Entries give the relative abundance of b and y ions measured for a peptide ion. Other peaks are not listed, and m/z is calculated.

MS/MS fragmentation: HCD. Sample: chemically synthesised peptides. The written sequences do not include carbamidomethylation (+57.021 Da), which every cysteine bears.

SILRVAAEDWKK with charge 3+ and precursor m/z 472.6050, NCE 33
955.521(4) b9
946.499(2) y8
847.431(3) y7
840.494(1) b8
776.394(8) y6
711.451(6) b7
705.357(7) y5
664.888(7) y11++
640.414(10) b6
608.346(100) y10++
576.314(9) y4
569.377(7) b5
551.804(6) y9++
470.309(10) b4
461.287(20) y3
388.701(3) y6++
353.182(1) y5++
320.711(2) b6++
288.661(3) y4++
285.192(3) b5++
275.208(15) y2
235.658(6) b4++
231.147(4) y3++
201.123(16) b2
147.113(16) y1

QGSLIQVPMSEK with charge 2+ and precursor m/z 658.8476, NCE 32
1188.629(3) y11
1131.608(5) y10
1044.576(5) y9
931.492(18) y8
818.408(25) y7
690.349(26) y6
591.281(100) y5
499.287(4) b5
494.228(4) y4
466.250(1) y8++
386.203(7) b4
363.187(17) y3
276.155(3) y2
273.119(12) b3
186.087(12) b2
147.113(12) y1

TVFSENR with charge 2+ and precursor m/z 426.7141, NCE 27
751.373(2) y6
652.305(100) y5
505.237(17) y4
418.204(5) y3
326.656(3) y5++
289.162(6) y2
201.123(21) b2
175.119(2) y1

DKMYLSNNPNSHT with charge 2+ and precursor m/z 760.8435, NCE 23
1277.558(29) y11
1146.517(57) y10
983.454(57) y9
966.435(29) b8
870.370(100) y8
852.392(14) b7
783.338(29) y7
738.349(14) b6
703.330(43) y12++
701.314(86) b12++
669.295(29) y6
651.317(71) b5
555.252(71) y5
538.233(43) b4
375.170(57) b3
257.124(14) y2
244.129(57) b2

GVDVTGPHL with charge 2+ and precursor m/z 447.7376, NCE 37
738.378(73) y7
623.351(27) y6
524.283(100) y5
423.235(64) y4
366.214(74) y3
272.124(71) b3
269.161(77) y2
157.097(83) b2
132.102(1) y1

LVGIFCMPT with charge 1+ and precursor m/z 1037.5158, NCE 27
924.432(4) y8
918.458(10) b8
825.363(4) y7
821.405(100) b7
690.364(57) b6
655.258(20) y5
530.334(17) b5
508.189(18) y4
383.265(27) b4
348.159(38) y3
270.181(35) b3
217.118(98) y2
213.160(11) b2

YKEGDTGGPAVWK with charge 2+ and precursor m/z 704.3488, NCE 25
1116.532(100) y11
1075.505(38) b11
987.489(38) y10
815.441(25) y8
714.393(12) y7
622.817(38) y12++
593.257(25) b5
421.208(25) b3
333.192(50) y2
292.166(75) b2
147.113(12) y1

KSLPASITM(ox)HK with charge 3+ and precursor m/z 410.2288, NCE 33
900.461(7) y8
803.408(14) y7
732.371(29) y6
645.339(18) y5
584.340(30) b6
532.255(100) y4
507.276(1) y9++
497.308(26) b5
450.734(31) y8++
431.207(27) y3
426.271(21) b4
402.208(3) y7++
366.689(4) y6++
329.218(64) b3
323.173(4) y5++
292.674(2) b6++
284.172(82) y2
266.631(8) y4++
216.134(3) b2
213.639(2) b4++
147.113(14) y1

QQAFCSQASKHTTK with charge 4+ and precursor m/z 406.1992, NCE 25
900.490(2) y8
772.431(18) y7
722.293(2) b6
701.394(12) y6
683.333(5) y12++
647.814(16) y11++
635.261(5) b5
614.362(6) y5
574.280(93) y10++
498.577(2) y13+++
494.265(100) y9++
486.267(15) y4
475.230(19) b4
455.891(13) y12+++
450.749(15) y8++
432.212(46) y11+++
386.719(60) y7++
383.189(27) y10+++
351.201(9) y6++
349.208(11) y3
329.845(14) y9+++
328.162(14) b3
307.685(2) y5++
257.124(9) b2
248.160(7) y2
243.637(5) y4++
175.108(2) y3++
147.113(13) y1

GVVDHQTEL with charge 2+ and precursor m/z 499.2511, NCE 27
866.400(100) b8
841.405(76) y7
742.337(25) y6
737.358(54) b7
636.310(19) b6
627.310(8) y5
508.251(7) b5
490.251(9) y4
433.704(14) b8++
421.206(12) y7++
369.182(9) b7++
362.192(2) y3
261.145(9) y2
256.166(9) b3
157.097(54) b2
132.102(86) y1

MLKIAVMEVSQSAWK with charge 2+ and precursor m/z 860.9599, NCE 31
1476.788(8) y13
1348.693(49) y12
1235.609(100) y11
1164.572(56) y10
1065.503(74) y9
1015.568(5) b9
934.463(29) y8
916.499(8) b8
805.420(27) y7
795.440(7) y14++
787.457(7) b7
738.898(37) y13++
706.352(33) y6
656.416(20) b6
619.320(9) y5
557.348(32) b5
491.261(18) y4
486.311(59) b4
404.229(7) y3
373.227(27) b3
333.192(20) y2
245.132(16) b2
147.113(12) y1